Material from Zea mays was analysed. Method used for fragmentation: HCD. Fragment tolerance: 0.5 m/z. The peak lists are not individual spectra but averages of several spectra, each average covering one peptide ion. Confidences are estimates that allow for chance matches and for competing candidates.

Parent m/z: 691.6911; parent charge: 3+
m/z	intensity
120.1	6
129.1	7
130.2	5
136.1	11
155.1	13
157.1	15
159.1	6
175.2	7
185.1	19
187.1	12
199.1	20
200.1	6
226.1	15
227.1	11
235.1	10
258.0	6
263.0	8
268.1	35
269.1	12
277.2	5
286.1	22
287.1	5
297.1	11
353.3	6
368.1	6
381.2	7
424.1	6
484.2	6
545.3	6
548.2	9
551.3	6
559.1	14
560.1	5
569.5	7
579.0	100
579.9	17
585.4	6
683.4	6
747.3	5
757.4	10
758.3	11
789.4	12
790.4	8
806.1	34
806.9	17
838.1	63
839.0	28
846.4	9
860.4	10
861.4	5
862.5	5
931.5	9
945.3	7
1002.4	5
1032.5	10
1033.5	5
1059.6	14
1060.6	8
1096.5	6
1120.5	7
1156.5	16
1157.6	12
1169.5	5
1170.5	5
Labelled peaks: 175.2: y1 +R; 226.1: y3++ +EM[+15.9949]; 548.2: y4 +P; 747.3: y6 +AK; 1096.5: y8 +WY; 789.4: y13++; 838.1: y14++ +P; 559.1: y14+++; 945.3: y16++ +TI; 185.1: b2 +AL; 286.1: b3 +T; 268.1: b3-H2O; 381.2: b4-H2O; 157.1: a2 or y1-H2O; 136.1: imm(Y); 159.1: imm(W)
First choice: ALTIPGTSVHWYAKPEM[+15.9949]R 0.99
Modifications: oxidation on M17
Formula: C94H145N25O26S
Calculated mass: 2072.0513 Da
Intensity explained: 32%
Bond coverage: 9 of 17
Residues whose order the peaks leave open: A1-L2, G6-H10, W11-Y12, A13-K14, E16-M17